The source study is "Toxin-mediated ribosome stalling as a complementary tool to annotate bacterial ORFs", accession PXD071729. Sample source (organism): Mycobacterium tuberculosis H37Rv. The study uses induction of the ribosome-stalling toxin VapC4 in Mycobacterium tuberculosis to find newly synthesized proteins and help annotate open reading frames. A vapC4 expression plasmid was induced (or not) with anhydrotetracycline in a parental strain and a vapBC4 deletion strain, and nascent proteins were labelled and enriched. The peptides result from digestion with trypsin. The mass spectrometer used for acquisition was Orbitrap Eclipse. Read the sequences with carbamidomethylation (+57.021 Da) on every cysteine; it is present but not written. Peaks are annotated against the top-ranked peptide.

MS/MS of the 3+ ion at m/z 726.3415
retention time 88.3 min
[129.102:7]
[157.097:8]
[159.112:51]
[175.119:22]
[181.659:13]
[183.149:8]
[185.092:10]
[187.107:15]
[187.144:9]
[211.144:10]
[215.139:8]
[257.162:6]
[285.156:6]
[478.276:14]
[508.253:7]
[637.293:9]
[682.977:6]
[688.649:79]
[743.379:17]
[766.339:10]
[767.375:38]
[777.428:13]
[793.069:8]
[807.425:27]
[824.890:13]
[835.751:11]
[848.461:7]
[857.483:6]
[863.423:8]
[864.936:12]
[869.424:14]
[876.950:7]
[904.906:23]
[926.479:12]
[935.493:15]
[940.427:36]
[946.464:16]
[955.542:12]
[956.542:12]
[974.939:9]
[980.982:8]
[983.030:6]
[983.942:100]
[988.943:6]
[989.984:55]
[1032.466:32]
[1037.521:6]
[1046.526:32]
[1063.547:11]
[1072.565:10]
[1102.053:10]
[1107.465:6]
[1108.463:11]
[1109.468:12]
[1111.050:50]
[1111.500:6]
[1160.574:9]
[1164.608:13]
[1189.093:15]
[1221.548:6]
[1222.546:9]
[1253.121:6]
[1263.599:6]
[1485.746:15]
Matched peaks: y1 = 175.119; a2 = 183.149; b2 = 211.144; y4 = 508.253; y5 = 637.293; y17+++ = 688.649; y6 = 766.339; y12++ = 767.375; y13++ = 824.890; y14++ = 904.906; y15++ = 940.427; y16-H2O++ = 974.939; y16++ = 983.942; y17++ = 1032.466; y10 = 1263.599
Putative peptide: LPSACDNRPLTWEEFADR, 99%
Mass error: +0.9 ppm
Share of listed intensity explained: 38%
Bonds covered: 11 of 17
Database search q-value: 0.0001
Species: Mycobacterium tuberculosis
Precursor neutral mass: 2176.003 Da
Another precursor seems to contribute: SVLTGAGVEISYDKPSHTQSAAAAEFLR (4+, m/z 727.12): b2 = 187.107; y7 = 777.428; y8 = 848.461; y9 = 935.493; y11 = 1164.608; y14 = 1485.746